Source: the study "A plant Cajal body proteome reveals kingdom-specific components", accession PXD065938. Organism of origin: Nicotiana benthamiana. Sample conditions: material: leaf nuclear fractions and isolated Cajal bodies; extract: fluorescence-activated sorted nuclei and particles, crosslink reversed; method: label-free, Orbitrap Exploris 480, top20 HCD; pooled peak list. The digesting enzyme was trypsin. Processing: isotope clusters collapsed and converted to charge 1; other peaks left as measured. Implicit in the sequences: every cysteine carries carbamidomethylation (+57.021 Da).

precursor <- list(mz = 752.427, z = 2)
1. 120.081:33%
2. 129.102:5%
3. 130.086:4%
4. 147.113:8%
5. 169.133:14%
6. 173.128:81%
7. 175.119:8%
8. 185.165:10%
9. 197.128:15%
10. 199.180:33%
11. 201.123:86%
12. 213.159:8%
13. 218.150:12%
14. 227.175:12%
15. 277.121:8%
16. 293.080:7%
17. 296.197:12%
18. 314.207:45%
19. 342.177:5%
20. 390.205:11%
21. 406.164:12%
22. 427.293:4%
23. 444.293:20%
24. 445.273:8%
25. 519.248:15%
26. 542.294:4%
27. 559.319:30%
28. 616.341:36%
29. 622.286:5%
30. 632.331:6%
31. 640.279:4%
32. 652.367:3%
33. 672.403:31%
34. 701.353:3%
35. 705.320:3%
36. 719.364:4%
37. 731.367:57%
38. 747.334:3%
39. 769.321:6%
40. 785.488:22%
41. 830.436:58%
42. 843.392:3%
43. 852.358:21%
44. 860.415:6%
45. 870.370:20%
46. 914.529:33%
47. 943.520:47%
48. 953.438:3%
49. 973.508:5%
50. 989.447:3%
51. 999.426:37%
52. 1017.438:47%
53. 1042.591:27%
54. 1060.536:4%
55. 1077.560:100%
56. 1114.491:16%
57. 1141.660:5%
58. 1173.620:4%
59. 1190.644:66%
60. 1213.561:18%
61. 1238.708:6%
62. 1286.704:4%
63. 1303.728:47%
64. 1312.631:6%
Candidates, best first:
1) TVLIM(diox)ELINNIAK (strong)
Modified residues: dioxidation on M5; Elemental formula: C66H118N16O21S; Theoretical neutral mass: 1502.8378 Da; Bonds covered: 11 of 12; Observed mass: 1502.839 Da; Order taken from the database: T1-V2
Fragment annotation: y1 at 147.113, y2 at 218.150, y4 at 445.273, y5 at 559.319, y6 at 672.403, y7 at 785.488, y8 at 914.529, y9 at 1077.560, y10 at 1190.644, y11 at 1303.728, y11^2+ at 652.367, b2 at 201.123, b3 at 314.207, b4 at 427.293, b6 at 719.364, b10 at 1173.620, b11 at 1286.704, y1-18 at 129.102, y1-17 at 130.086, y5-17 at 542.294, y9-17 at 1060.536, b3-18 at 296.197, b6-18 at 701.353, a2 at 173.128, int(VL-28) at 185.165, int(LI-28) at 199.180, int(VL) at 213.159, int(LI) at 227.175, int(IM(diox)) at 277.121, int(M(diox)E) at 293.080, int(INN) at 342.177, int(LIM(diox)) at 390.205, int(IM(diox)E) at 406.164, int(LIM(diox)E) at 519.248